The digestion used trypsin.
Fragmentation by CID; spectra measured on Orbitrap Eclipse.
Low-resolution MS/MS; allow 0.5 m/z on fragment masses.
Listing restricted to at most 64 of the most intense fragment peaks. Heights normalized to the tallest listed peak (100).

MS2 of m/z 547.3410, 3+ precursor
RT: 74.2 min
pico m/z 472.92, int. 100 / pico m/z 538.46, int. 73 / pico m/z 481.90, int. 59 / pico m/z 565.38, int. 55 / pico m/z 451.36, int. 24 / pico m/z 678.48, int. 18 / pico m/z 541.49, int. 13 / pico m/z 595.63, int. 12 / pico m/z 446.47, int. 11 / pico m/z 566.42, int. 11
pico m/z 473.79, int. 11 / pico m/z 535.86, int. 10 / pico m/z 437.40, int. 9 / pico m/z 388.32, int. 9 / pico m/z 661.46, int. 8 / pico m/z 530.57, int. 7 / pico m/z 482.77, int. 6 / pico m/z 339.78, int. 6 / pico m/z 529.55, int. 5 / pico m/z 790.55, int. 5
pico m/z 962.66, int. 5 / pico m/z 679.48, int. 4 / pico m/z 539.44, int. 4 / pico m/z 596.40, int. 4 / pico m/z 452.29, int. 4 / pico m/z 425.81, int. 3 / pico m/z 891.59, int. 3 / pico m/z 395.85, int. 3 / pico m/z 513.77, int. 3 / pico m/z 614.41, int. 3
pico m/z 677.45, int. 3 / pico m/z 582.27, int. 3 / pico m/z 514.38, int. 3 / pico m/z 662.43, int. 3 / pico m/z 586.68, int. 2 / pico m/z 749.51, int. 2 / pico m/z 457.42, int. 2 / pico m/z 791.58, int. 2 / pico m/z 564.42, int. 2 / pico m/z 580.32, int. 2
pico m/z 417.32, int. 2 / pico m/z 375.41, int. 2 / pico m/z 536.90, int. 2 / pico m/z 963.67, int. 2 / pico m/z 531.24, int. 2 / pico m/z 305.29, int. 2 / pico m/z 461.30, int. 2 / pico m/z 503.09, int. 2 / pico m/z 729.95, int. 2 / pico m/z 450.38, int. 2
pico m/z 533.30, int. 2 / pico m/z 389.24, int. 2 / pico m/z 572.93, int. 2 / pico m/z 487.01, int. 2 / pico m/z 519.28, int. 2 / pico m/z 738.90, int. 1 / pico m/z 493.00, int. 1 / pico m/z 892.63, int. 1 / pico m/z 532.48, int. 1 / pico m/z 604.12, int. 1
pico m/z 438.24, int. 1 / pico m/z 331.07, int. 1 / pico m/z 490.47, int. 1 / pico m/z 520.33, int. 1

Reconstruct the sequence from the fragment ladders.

The precursor ion at m/z 547.3410 carries charge 3+, so its neutral mass is 1639.001 Da.

y fragments, read from the C-terminus, starting with one water and one proton (19.018):
y1 451.36: +432.34 = K(+304.21)
y2 565.38: +114.02 = N
y3 678.48: +113.10 = L/I
y4 749.51: +71.03 = A
Gap from the last y ion to MH+: 890.50 = an unread stretch

The b ions, taken from the N-terminus, build up from a proton (1.007):
b 677.45: +676.44 = maybe W + W, after taking off the terminal +304.21
b 790.55: +113.10 = L/I
b 891.59: +101.04 = T
b 962.66: +71.07 = A
From the last b ion to the whole peptide (MH+ - H2O): 659.34 = an unread stretch

From these steps alone: [676.44]LTALNK[TMTpro]. Read L as L or I.

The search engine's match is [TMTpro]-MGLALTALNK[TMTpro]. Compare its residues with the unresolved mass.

[TMTpro]-MGLA weighs 676.390, for the gap of 676.44.
Total: 1638.999 Da calculated, 1639.001 Da from the precursor.

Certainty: 99%
Marked peaks: 395.85 [b_5++]; 425.81 [y_5++]; 437.40 [b_6-H2O++]; 446.47 [b_6++]; 451.36 [y_1]; 452.29 [y_1 isotope]; 472.92 [b_7-H2O++]; 481.90 [b_7++]; 538.46 [b_8++]; 541.49 [precursor-H2O+++]; 565.38 [y_2]; 566.42 [y_2 isotope]; 595.63 [b_9++]; 661.46 [y_3-NH3]; 662.43 [y_3-NH3 isotope]; 677.45 [b_4]; 678.48 [y_3]; 679.48 [y_3 isotope]; 749.51 [y_4]; 790.55 [b_5]; 791.58 [b_5 isotope]; 891.59 [b_6]; 892.63 [b_6 isotope]; 962.66 [b_7]